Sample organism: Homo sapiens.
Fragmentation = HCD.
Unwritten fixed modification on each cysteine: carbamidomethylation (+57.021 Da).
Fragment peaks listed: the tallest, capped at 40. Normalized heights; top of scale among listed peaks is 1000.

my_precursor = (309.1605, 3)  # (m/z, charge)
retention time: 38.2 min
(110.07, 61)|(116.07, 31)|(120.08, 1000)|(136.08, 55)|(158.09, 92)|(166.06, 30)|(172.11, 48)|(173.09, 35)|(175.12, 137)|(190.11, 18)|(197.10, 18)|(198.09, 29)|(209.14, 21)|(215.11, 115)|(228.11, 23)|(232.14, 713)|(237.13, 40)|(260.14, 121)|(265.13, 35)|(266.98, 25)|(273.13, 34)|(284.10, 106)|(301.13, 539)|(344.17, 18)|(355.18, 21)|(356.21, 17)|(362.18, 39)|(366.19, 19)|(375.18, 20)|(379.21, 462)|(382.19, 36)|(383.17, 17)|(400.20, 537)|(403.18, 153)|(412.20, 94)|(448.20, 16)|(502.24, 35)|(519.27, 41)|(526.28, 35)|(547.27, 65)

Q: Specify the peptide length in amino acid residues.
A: The peptide has 7 residues.

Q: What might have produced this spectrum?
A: YHVFFGR [98%]

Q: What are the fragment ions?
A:
- y1, 175.12
- y2, 232.14
- y3, 379.21
- y3(2+), 190.11
- y4, 526.28
- b2, 301.13
- b3, 400.20
- b4, 547.27
- y1-NH3, 158.09
- y2-NH3, 215.11
- y3-NH3, 362.18
- b3-H2O, 382.19
- b4-H2O(2+), 265.13
- a2, 273.13
- a4, 519.27
- HV-CO internal, 209.14
- HV internal, 237.13
- imm H, 110.07
- imm F, 120.08
- imm Y, 136.08

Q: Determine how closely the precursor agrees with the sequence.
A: m/z calculated: 309.1608. Resulting error: -1.0 ppm.